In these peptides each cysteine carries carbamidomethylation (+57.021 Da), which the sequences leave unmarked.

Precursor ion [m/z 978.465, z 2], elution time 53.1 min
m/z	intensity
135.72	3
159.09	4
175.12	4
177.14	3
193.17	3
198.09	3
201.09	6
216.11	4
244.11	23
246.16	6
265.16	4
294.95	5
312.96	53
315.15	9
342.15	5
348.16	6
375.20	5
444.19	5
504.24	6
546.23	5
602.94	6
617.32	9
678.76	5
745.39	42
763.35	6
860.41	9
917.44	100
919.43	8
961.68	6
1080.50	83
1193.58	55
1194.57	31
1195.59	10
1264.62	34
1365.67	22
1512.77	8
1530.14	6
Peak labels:
175.12  y1 +R
246.16  y2 +A
375.20  y3 +E
504.24  y4 +E
617.32  y5 +L
745.39  y7 +GA
860.41  y8 +D
917.44  y9 +G
1080.50  y10 +Y
1193.58  y11 +L
1264.62  y12 +A
1365.67  y13 +T
244.11  b2 +GW
315.15  b3 +A
444.19  b4 +E
216.11  a2
201.09  internal AE
348.16  internal AEF
159.09  imm(W)
Call: GWAEFTALYGDGALEEAR
Chance of being right: 99%
Calculated monoisotopic mass: 1954.9061 Da; Explained intensity: 72%; Bond coverage: 15 of 17; Protein: Bcl-2-like protein 2 (BCL2L2, Q92843); Position in protein: 143-160; Species: Homo sapiens; Measured neutral mass: 1954.915 Da; Order not shown by the fragments: G1-W2, G12-A13

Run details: The sample is from Homo sapiens. Fragmented using HCD.